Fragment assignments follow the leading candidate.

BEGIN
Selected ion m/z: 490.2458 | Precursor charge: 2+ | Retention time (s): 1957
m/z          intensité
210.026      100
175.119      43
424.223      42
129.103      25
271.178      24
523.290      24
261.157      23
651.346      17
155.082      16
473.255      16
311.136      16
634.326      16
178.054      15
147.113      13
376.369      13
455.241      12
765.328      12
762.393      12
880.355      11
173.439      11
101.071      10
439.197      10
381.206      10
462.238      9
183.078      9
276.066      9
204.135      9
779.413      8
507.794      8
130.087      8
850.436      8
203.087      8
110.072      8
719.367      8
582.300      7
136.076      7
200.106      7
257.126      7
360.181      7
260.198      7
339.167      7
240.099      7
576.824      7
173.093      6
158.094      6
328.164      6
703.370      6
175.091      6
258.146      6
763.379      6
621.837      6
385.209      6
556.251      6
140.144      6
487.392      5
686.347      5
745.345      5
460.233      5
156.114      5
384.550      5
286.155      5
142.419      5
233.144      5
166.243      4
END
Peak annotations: 424.223 = y4+, 129.103 = y1-H2O+, 523.290 = y5+, 261.157 = y3+, 651.346 = y6+, 311.136 = b3-H2O+, 634.326 = y6-NH3+, 147.113 = y1+, 101.071 = Q immonium, 439.197 = b4-H2O+, 183.078 = b2-H2O+, 204.135 = y2+, 779.413 = y7+, 130.087 = y1-NH3+, 850.436 = y8+, 136.076 = Y immonium, 173.093 = a2+, 328.164 = internal AQQ
Candidates, best first:
  EAQQVYGGK: almost certain, 99%
Molecular formula: C42H66N12O15
Error: -0.0 ppm
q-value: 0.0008
Source protein: Prostaglandin E synthase 2 (PTGES2, Q9H7Z7)
Protein positions: 217-225
Organism: Homo sapiens
Neutral mass: 978.477 Da
Residues the ladder does not order: none

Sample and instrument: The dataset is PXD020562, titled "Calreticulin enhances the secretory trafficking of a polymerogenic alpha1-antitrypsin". Material from Homo sapiens was analysed. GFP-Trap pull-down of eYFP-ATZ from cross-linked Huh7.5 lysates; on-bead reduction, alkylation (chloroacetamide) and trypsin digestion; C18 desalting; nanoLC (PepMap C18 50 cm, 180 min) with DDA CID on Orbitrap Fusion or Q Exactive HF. The sample: strain: Huh7.5; material: hepatoma cells; treatment: transfected with eYFP-ATZ; extract: GFP-Trap pull-down of eYFP-ATZ. Enzyme used for proteolysis: trypsin. How were the ions fragmented? By HCD.